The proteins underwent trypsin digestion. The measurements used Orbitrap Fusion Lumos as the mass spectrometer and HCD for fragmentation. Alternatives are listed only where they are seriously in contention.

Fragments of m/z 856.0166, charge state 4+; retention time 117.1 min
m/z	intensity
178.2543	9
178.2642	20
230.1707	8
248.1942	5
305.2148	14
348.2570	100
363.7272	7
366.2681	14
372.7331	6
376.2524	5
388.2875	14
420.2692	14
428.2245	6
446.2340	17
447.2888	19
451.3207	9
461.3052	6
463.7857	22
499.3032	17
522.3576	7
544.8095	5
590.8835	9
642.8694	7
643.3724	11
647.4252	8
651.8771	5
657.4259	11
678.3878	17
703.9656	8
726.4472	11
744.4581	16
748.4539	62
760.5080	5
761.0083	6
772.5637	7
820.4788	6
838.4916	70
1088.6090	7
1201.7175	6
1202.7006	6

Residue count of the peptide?
Length: 24 residues.

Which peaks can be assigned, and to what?
m/z 451.3207: y1 +K[TMTpro]
m/z 522.3576: y2 +A
m/z 748.4539: y4 +PE
m/z 590.8835: y5++ +K[TMTpro]
m/z 647.4252: y6++ +L
m/z 703.9656: y7++ +L
m/z 760.5080: y8++ +L
m/z 376.2524: b1 +[TMTpro]-A
m/z 447.2888: b2 +A
m/z 657.4259: b4 +PL
m/z 744.4581: b5 +S
m/z 1088.6090: b8 +LC[Carbamidomethyl]A
m/z 726.4472: b5-H2O
m/z 348.2570: a1
m/z 772.5637: internal-LLLK[TMTpro]
m/z 305.2148: cleaved tag
m/z 761.0083: y8++ M+1

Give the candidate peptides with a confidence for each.
[TMTpro]-AAPLSLC[Carbamidomethyl]ALTAVDQSVLLLK[TMTpro]PEAK[TMTpro]
Chance of being right: 0.99
Next best: none in contention

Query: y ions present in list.
y1, y2, y4, y5, y6, y7 and y8.

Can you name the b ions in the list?
b1, b2, b4, b5 and b8.

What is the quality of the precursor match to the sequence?
The deviation from the calculated m/z of 856.0135 is +3.7 ppm.

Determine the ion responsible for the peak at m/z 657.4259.
The ion b4 accounts for m/z 657.4259: the first 4 residues (AAPL), charge 1+.